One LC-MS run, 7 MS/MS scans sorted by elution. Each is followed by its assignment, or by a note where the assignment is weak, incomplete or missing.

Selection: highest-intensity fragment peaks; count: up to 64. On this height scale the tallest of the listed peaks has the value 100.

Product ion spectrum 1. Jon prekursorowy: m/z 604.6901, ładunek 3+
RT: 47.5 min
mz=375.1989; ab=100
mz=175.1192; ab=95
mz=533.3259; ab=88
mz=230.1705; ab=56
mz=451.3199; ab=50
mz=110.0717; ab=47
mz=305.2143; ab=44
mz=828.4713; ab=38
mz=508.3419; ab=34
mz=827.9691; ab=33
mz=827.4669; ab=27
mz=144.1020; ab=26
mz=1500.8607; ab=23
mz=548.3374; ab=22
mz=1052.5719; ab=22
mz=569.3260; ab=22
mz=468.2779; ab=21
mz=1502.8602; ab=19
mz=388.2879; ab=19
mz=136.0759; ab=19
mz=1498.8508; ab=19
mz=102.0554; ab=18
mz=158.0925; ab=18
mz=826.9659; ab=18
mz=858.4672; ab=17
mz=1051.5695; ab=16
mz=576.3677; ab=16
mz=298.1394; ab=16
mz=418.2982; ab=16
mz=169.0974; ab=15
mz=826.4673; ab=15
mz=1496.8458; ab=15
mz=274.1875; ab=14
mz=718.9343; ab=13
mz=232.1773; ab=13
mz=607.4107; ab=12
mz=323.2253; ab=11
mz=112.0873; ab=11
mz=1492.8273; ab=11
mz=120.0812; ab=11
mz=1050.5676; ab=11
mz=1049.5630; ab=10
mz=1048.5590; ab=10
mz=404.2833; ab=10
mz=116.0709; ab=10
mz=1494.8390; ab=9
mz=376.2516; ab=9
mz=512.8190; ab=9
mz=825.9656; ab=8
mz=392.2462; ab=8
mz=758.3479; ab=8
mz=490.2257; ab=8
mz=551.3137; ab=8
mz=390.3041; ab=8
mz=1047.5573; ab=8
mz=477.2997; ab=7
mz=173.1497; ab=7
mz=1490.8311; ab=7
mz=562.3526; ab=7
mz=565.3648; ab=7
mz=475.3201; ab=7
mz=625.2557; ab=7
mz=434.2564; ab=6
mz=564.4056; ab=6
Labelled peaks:
175.1192,y1
375.1989,y3
490.2257,y4
858.4672,y8
392.2462,b1
477.2997,b3++
512.8190,b4++
548.3374,b5++
718.9343,b8++
158.0925,y1-NH3
102.0554,imm. E
112.0873,imm. R-NH3
305.2143,intact tag
Proposed peptide: (tmtpro)-SK(tmtpro)EAALLDAER isolated at M+1
Chance of being right: 0.99
Modified residues: a TMTpro tag on the N-terminus and a TMTpro tag on K2 | Theoretical neutral mass: 1810.0446 Da | Cleavages seen: 7 of 10 | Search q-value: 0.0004 | Order not shown by the fragments: K2-E3, A9-E10

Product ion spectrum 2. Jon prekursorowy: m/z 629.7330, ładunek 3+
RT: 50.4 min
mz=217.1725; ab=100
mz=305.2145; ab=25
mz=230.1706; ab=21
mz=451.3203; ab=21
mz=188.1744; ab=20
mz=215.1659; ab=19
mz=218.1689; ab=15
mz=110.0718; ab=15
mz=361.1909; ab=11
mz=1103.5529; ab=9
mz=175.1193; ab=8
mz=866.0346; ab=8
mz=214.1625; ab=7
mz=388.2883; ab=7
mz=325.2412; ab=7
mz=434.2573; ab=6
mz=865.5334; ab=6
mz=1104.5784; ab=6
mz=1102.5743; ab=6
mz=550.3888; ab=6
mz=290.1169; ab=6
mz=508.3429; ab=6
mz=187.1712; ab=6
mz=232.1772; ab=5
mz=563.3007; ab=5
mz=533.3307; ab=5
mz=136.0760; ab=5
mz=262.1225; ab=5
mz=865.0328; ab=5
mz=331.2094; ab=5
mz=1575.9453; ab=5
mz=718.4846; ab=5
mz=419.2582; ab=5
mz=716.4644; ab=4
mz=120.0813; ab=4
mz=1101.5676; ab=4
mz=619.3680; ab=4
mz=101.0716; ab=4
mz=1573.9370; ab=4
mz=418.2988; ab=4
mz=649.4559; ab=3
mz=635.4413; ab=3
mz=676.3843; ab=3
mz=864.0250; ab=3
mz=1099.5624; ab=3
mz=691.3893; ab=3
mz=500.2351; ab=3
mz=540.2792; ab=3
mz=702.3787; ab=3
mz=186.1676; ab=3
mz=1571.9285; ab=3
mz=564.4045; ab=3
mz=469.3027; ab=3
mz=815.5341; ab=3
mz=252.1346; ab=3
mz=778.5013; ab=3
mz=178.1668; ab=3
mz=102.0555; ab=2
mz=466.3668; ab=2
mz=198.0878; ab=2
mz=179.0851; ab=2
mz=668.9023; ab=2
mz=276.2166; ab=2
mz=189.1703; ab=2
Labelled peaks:
451.3203,y1
550.3888,y2
649.4559,y3
778.5013,y4
434.2573,b1
563.3007,b2
676.3843,b3
619.3680,b5++
668.9023,b6++
102.0555,imm. E
305.2145,intact tag
Proposed peptide: (tmtpro)-EEIK(tmtpro)EVVK(tmtpro) isolated at M+1
Chance of being right: 0.90
Modified residues: a TMTpro tag on the N-terminus, a TMTpro tag on K4 and a TMTpro tag on K8 | Theoretical neutral mass: 1885.1706 Da | Cleavages seen: 7 of 7 | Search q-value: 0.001 | Order not shown by the fragments: none

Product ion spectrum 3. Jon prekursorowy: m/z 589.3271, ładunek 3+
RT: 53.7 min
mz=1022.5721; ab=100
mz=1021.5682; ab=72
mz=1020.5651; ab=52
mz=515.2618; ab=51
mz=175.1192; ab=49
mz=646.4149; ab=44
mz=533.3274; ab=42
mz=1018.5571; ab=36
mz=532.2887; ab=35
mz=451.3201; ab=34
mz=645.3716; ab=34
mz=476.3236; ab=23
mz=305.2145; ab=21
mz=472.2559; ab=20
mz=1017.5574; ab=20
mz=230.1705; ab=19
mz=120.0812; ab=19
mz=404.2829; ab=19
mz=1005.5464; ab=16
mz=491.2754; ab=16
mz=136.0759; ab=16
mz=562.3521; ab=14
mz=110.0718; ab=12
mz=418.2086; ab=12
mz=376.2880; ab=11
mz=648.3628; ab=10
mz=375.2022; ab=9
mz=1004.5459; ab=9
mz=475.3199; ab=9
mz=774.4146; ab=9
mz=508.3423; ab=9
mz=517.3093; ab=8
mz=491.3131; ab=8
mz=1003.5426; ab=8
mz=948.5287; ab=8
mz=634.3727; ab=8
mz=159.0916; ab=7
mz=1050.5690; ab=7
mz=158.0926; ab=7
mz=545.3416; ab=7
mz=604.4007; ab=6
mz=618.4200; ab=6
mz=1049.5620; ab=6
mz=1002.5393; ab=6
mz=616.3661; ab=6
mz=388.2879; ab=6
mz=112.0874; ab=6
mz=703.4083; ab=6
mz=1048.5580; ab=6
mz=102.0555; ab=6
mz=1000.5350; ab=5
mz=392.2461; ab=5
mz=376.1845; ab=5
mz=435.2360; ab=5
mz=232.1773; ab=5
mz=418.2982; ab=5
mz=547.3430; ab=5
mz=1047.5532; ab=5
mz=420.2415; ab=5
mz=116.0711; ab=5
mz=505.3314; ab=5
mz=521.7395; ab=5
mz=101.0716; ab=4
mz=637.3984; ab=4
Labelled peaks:
175.1192,y1
517.3093,y5
616.3661,y6
703.4083,y7
1047.5532,y11
392.2461,b1
491.3131,b2
604.4007,b3
948.5287,b7
158.0926,y1-NH3
515.2618,y11-H2O++
112.0874,imm. R-NH3
305.2145,intact tag
1048.5580,y11 iso1
1049.5620,y11 iso2
1050.5690,y11 iso3
Proposed peptide: (tmtpro)-SVLN(deam)GATDSVSVVGR
Chance of being right: 0.95
Modified residues: a TMTpro tag on the N-terminus and deamidation on N4 | Theoretical neutral mass: 1764.9542 Da | Precursor error: +3.0 ppm | Cleavages seen: 9 of 14 | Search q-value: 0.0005 | Order not shown by the fragments: G5-T7, S11-G14

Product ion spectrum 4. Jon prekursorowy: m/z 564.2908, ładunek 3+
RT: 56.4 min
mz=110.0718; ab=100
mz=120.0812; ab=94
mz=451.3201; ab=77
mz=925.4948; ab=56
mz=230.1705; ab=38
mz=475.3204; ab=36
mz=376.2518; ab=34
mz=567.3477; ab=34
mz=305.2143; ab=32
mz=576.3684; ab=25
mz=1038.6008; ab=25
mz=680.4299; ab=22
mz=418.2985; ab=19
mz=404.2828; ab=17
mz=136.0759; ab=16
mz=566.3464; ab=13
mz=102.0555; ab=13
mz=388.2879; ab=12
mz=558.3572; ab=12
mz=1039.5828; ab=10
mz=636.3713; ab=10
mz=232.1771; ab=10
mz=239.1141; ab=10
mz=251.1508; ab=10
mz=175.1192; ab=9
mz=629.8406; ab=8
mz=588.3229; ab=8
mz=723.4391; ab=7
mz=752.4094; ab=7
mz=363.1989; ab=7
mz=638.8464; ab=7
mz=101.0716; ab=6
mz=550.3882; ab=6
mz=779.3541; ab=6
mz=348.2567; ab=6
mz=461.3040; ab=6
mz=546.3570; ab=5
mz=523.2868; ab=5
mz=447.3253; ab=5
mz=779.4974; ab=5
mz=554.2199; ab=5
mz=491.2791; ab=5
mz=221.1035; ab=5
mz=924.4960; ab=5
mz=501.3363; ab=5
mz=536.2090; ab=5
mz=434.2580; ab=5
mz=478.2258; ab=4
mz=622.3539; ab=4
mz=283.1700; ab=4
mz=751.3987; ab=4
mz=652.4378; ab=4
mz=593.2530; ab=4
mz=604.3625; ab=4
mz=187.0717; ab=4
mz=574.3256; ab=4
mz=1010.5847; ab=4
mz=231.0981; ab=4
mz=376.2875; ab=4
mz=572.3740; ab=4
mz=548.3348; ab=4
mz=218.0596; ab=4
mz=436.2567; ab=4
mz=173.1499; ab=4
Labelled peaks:
175.1192,y1
363.1989,y3
478.2258,y4
593.2530,y5
779.3541,y7
418.2985,b1
636.3713,b3
501.3363,b2-CH4SO
572.3740,b3-CH4SO
101.0716,imm. Q
120.0812,imm. F
305.2143,intact tag
Proposed peptide: (tmtpro)-LM(ox)AFQSVDDSTR isolated at M+1
Chance of being right: 0.65

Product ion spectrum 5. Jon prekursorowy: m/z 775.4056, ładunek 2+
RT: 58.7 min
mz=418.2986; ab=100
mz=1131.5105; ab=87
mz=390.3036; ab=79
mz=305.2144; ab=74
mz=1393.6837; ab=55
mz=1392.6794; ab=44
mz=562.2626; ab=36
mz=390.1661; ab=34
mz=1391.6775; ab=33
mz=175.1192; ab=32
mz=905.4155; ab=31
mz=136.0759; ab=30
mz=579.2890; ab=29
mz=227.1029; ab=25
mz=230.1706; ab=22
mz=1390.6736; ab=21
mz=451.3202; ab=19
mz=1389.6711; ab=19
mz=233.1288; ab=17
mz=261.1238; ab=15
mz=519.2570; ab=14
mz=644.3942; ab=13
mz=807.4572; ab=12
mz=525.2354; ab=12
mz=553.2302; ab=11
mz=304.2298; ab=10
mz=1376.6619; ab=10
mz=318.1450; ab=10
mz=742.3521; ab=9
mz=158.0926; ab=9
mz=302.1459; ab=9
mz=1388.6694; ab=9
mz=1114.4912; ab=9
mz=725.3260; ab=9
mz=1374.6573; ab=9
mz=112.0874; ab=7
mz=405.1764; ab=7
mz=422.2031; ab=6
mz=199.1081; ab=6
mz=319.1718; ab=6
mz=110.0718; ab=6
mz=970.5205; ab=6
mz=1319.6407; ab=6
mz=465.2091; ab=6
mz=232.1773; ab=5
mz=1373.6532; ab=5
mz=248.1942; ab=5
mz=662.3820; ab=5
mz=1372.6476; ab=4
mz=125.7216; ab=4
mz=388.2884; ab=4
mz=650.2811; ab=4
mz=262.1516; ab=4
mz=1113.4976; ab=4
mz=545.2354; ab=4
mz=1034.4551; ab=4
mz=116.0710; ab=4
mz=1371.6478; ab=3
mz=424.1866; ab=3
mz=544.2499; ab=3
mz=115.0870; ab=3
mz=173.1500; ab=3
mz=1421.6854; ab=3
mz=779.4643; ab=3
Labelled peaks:
175.1192,y1
262.1516,y2
319.1718,y3
579.2890,y5
742.3521,y6
905.4155,y7
1034.4551,y8
1131.5105,y9
418.2986,b1
644.3942,b3
807.4572,b4
970.5205,b5
158.0926,y1-NH3
302.1459,y3-NH3
465.2091,y4-NH3
562.2626,y5-NH3
725.3260,y6-NH3
1113.4976,y9-H2O
1114.4912,y9-NH3
390.3036,a1
779.4643,a4
199.1081,int(PE-CO)
227.1029,int(PE)
233.1288,int(YP-CO)
261.1238,int(YP)
318.1450,int(PYG)
390.1661,int(PEY)
405.1764,int(PYGS)
424.1866,int(YYP)
553.2302,int(PEYY)
650.2811,int(PEYYP)
112.0874,imm. R-NH3
136.0759,imm. Y
305.2144,intact tag
Proposed peptide: (tmtpro)-IPEYYPYGSR isolated at M+1
Chance of being right: 0.99
Modified residues: a TMTpro tag on the N-terminus | Theoretical neutral mass: 1547.7945 Da | Cleavages seen: 8 of 9 | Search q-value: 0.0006 | Order not shown by the fragments: P6-Y7

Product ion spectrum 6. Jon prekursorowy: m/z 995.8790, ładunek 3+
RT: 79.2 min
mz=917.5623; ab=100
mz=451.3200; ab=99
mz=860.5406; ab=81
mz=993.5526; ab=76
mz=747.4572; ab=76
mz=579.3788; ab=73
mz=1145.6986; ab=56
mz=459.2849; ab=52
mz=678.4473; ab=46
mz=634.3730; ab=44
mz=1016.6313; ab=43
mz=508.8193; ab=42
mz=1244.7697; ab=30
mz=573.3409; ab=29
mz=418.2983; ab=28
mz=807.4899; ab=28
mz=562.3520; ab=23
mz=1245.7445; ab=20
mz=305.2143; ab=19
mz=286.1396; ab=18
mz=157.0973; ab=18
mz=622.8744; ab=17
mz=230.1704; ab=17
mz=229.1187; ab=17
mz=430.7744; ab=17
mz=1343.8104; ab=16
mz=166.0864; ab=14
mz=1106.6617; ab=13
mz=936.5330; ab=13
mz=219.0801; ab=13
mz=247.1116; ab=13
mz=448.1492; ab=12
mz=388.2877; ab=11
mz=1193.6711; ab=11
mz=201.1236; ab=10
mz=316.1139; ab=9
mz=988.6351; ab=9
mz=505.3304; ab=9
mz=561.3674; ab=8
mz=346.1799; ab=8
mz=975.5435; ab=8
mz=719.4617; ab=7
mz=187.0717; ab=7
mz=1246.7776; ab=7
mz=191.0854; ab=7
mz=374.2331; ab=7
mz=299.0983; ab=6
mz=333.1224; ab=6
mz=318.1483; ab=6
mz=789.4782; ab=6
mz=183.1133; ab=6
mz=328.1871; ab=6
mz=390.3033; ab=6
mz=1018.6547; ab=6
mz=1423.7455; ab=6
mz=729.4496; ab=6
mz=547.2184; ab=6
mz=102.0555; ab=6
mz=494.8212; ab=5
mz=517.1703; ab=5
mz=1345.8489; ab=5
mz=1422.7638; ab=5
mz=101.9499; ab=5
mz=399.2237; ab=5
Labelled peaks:
451.3200,y1
579.3788,y2
678.4473,y3
807.4899,y4
936.5330,y5
993.5526,y6
1193.6711,y8
418.2983,b1
505.3304,b2
634.3730,b3
747.4572,b4
860.5406,b5
917.5623,b6
1016.6313,b7
1343.8104,b10
561.3674,y2-H2O
562.3520,y2-NH3
789.4782,y4-H2O
975.5435,y6-H2O
729.4496,b4-H2O
390.3033,a1
719.4617,a4
988.6351,a7
157.0973,int(GV)
183.1133,int(SI-H2O)
187.0717,int(GE)
191.0854,int(M(ox)A-CO)
201.1236,int(SI)
219.0801,int(M(ox)A)
229.1187,int(VE)
247.1116,int(VM(ox))
286.1396,int(GVE)
316.1139,int(GEE)
318.1483,int(VM(ox)A)
328.1871,int(VEV)
333.1224,int(M(ox)AN)
346.1799,int(VVM(ox))
399.2237,int(LGVE)
448.1492,int(M(ox)AND)
102.0555,imm. E
305.2143,intact tag
Proposed peptide: (tmtpro)-LSELLGVEVVM(ox)ANDSIGEEVQK(tmtpro) isolated at M+2
Chance of being right: 0.95
Other contenders: (tmtpro)-LSELLGVEVVM(ox)AN(deam)DSIGEEVQK(tmtpro) isolated at M+1 (confidence 0.05)
Modified residues: a TMTpro tag on the N-terminus, oxidation on M11 and a TMTpro tag on K22 | Theoretical neutral mass: 2982.6080 Da | Cleavages seen: 15 of 21 | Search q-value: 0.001 | Order not shown by the fragments: E8-V10, M11-D14, S15-I16

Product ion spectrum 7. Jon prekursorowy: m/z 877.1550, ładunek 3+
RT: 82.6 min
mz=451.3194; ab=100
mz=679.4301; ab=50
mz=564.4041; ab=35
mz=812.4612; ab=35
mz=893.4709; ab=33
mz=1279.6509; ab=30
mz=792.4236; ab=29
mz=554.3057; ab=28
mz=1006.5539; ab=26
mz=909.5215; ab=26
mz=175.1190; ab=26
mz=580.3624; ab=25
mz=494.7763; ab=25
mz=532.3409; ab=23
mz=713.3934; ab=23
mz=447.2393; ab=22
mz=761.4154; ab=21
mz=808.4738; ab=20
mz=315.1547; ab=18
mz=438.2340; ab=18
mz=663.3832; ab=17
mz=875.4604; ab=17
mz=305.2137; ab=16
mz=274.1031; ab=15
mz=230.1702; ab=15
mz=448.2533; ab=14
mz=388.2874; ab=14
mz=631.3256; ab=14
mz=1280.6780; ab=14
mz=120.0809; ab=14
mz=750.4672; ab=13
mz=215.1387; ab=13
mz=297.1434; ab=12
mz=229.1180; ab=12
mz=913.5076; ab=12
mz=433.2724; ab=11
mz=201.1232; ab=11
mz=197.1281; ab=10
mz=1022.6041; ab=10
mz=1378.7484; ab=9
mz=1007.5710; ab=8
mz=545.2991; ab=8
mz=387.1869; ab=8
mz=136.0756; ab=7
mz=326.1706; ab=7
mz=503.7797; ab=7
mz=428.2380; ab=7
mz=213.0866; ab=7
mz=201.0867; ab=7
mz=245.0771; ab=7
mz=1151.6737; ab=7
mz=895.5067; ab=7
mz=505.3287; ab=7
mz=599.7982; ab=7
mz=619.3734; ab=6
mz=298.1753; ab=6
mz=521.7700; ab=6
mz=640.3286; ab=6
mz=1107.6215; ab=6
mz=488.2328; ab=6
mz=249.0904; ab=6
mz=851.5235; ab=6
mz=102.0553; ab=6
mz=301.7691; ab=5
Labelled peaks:
451.3194,y1
564.4041,y2
679.4301,y3
808.4738,y4
909.5215,y5
1022.6041,y6
761.4154,y11++
433.2724,b1
532.3409,b2
663.3832,b3
792.4236,b4
893.4709,b5
1006.5539,b6
1279.6509,b9
875.4604,b5-H2O
197.1281,int(TL-H2O)
201.1232,int(VE-CO)
215.1387,int(TL)
229.1180,int(VE)
245.0771,int(ED)
274.1031,int(TGD)
387.1869,int(LTGD)
102.0553,imm. E
305.2137,intact tag
Proposed peptide: (tmtpro)-QVMETLTGDVVELTEDIK(tmtpro) isolated at M+1
Chance of being right: 0.99
Modified residues: a TMTpro tag on the N-terminus and a TMTpro tag on K18 | Theoretical neutral mass: 2627.4225 Da | Cleavages seen: 14 of 17 | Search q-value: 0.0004 | Order not shown by the fragments: G8-D9, V10-E12

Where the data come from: Biological source: Arabidopsis thaliana. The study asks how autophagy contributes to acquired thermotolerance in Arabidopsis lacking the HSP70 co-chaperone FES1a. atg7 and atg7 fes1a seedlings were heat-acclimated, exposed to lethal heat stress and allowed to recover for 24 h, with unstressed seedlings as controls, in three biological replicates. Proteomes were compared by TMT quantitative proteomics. Experimental condition: material: seedlings; medium: MS solid medium. The digest was prepared with trypsin. The instrument in this experiment was Q Exactive HF; ions were fragmented by HCD.